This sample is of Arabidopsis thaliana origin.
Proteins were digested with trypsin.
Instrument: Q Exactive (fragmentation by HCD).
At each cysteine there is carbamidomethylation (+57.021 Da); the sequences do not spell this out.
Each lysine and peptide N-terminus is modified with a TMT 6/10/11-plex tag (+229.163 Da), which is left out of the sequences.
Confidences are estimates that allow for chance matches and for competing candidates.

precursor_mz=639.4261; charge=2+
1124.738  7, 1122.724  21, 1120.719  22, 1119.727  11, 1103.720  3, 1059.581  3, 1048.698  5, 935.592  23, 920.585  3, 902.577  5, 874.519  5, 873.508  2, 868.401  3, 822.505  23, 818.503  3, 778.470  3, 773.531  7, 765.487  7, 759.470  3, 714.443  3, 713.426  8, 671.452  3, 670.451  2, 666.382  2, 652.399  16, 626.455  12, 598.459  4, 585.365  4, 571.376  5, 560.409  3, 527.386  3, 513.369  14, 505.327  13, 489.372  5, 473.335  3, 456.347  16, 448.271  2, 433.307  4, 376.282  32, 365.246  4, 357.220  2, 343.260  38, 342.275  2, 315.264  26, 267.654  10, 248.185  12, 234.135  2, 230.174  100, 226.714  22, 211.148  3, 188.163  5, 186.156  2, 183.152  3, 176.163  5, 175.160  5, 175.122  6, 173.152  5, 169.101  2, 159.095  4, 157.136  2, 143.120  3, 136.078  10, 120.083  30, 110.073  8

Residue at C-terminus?
K (lysine).

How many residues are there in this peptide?
Its length is 7 residues.

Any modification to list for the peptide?
Negative.

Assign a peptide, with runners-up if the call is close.
ILGLFEK (prob. 99%)

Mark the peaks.
ion	m/z
Imm-F	120.083
cleaved tag	230.174
a1	315.264
b1	343.260
y1	376.282
b2	456.347
y2	505.327
b3	513.369
a4	598.459
b4	626.455
y3	652.399
y4	765.487
b5	773.531
y5	822.505
b6	902.577
y6	935.592

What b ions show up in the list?
b1, b2, b3, b4, b5 and b6.

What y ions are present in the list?
y1, y2, y3, y4, y5 and y6.